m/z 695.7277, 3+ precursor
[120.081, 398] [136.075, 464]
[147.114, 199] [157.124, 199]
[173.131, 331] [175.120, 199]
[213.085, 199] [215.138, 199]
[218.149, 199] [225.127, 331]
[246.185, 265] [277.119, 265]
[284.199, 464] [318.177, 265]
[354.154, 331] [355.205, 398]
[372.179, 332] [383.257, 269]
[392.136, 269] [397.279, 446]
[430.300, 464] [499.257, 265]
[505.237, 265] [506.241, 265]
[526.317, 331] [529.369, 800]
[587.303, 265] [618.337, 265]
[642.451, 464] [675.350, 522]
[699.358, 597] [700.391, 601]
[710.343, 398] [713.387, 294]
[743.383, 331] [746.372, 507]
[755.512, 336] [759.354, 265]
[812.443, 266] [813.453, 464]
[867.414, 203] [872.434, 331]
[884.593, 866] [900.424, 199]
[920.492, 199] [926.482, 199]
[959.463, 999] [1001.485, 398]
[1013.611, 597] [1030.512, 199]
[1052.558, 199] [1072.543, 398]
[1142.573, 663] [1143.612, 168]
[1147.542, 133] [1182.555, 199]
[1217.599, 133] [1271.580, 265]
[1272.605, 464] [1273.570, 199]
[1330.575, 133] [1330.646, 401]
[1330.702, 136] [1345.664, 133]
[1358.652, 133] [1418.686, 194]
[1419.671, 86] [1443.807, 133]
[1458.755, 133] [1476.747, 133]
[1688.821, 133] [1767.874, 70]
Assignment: SIEKEISGDLEELLVAIVK (99%)
PTMs: none
Chemical formula: C93H161N21O32
Theoretical neutral mass: 2084.1617 Da
Share of listed intensity explained: 32%
Cleavages seen: 11 of 18
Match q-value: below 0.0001
Order not shown by the fragments: S1-E5, S7-D9, A16-I17
Fragment assignments:
mz,ion
147.11,y1
173.13,a2
246.19,y2
397.28,int(LLVA)
430.30,y4
529.37,y5
587.30,b5
642.45,y6
700.39,b6
884.59,y8
920.49,b17^2
959.46,b9
1013.61,y9
1072.54,b10
1330.65,b12

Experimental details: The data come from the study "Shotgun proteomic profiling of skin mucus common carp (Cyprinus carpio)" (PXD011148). This one is from Cyprinus carpio. Sample details: material: skin mucus; treatment: Ichthyophthirius multifiliis exposure by cohabitation; time: 1 day post-exposure; group: exposed 1 day. The protease here was trypsin. The peptides were measured on TripleTOF 5600.